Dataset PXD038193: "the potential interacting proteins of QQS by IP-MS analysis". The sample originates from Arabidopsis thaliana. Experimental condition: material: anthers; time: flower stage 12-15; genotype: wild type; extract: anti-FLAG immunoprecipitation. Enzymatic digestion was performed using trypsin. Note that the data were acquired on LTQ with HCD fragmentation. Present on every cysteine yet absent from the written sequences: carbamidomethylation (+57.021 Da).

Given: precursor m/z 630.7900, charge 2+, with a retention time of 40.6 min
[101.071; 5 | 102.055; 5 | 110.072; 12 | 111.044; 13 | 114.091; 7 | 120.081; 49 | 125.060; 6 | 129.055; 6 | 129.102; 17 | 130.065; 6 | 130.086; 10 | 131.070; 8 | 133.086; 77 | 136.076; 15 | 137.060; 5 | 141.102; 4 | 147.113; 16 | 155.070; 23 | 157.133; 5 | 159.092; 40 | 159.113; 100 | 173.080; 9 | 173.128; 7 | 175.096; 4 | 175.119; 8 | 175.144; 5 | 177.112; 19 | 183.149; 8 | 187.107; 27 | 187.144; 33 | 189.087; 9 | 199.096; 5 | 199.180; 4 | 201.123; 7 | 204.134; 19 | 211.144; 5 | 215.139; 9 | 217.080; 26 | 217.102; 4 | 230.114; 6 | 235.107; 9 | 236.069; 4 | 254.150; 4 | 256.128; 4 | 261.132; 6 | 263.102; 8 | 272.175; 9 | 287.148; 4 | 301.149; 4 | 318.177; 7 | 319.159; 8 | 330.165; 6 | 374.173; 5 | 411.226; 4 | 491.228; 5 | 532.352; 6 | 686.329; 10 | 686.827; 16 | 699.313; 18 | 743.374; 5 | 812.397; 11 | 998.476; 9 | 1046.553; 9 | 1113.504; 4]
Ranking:
#1 FDWLCQTYK (90%)
Calculated mass: 1259.5645 Da | Mass error: +0.8 ppm | Residues the ladder does not order: C5-Q6, T7-Y8
Fragment assignments: 120.081 = F immonium | 159.092 = W immonium | 699.313 = y5 | 129.102 = y1-H2O | 147.113 = y1 | 136.076 = Y immonium | 812.397 = y6 | 130.086 = y1-NH3 | 235.107 = a2 | 998.476 = y7 | 263.102 = b2 | 101.071 = Q immonium | 491.228 = y7-NH3++ | 411.226 = y3 | 1113.504 = y8